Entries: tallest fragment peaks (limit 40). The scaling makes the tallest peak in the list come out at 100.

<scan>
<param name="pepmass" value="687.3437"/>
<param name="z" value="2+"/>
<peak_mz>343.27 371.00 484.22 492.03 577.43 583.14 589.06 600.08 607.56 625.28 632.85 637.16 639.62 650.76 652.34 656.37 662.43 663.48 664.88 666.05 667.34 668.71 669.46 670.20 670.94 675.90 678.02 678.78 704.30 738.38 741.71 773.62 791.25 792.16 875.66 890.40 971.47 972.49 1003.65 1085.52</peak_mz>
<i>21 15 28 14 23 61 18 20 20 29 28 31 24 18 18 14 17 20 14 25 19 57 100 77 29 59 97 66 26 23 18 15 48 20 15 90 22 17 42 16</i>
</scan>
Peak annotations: 704.30 = y5, 791.25 = y6 +S, 890.40 = y7 +V, 1003.65 = y8 +I, 484.22 = b5, 670.20 = b7 +VS, 971.47 = b9 +DW, 1085.52 = b10 +N, 652.34 = b7-H2O, 343.27 = a4, 678.02 = precursor-H2O++, 792.16 = y6 M+1, 972.49 = b9 M+1
Top candidate: AADIIVSDWNNR
How sure: very strong
Chemical formula: C59H92N18O20
Calculated monoisotopic mass: 1372.6735 Da
Error: -0.5 ppm
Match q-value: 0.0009
Protein: Pesticidal crystal protein domain-containing protein (KP509_17G043800, A0A8T2STV0)
Neutral mass: 1372.673 Da

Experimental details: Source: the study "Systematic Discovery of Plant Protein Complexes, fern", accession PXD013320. Organism: Ceratopteris richardii. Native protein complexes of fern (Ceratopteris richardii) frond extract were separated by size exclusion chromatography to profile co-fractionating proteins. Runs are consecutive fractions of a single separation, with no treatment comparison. Sample conditions: run type: fraction series; material: frond extract; extract: native extract, size exclusion chromatography. The proteins were cleaved with trypsin. The mass spectrometer was Orbitrap Fusion. Fragments were measured at unit resolution, so match them within 0.5 m/z.